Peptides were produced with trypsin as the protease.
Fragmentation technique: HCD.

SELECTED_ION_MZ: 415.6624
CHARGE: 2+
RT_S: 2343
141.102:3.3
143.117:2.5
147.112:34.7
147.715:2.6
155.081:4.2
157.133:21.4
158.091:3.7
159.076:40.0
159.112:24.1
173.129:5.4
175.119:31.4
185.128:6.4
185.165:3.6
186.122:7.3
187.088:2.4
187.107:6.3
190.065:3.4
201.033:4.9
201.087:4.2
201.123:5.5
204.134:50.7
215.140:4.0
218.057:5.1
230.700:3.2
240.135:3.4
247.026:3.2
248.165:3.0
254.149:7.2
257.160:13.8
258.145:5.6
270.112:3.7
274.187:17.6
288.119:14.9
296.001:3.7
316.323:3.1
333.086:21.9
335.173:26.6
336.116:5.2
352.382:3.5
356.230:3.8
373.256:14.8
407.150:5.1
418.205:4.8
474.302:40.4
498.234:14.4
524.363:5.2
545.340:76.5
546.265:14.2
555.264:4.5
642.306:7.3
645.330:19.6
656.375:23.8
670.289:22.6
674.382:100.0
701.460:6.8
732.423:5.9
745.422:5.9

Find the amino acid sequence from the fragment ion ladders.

The uncharged mass of the precursor at m/z 415.6624 (2+) is 829.310 Da.

For the y series, read from the C-terminus and start from water plus a proton (19.018):
y1 147.112: +128.094 = K
y2 204.134: +57.022 = G
y3 335.173: +131.039 = M
y4 498.234: +163.061 = Y
y6 670.289: +172.055 = maybe D + G; order not shown
Gap from the last y ion to MH+: 160.03 = C(+57.02)

b ladder as read from the N-terminus, with a proton (1.007) as the base:
b2 218.057: +217.050 = maybe C(+57.02) + G; order not shown
b3 333.086: +115.029 = D

The complement of y 670.289 lies 57.02 from b 218.057: G

Matched peptide: C(+57.02)GDYMGK. Calculated mass: 829.310 Da.

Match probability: 0.99
Fragment annotation: 147.112 is y1 | 186.122 is y2-H2O | 187.107 is y2-NH3 | 190.065 is a2 | 204.134 is y2 | 218.057 is b2 | 333.086 is b3 | 335.173 is y3 | 336.116 is int. GDY | 407.150 is parent-NH3^2+ | 498.234 is y4 | 670.289 is y6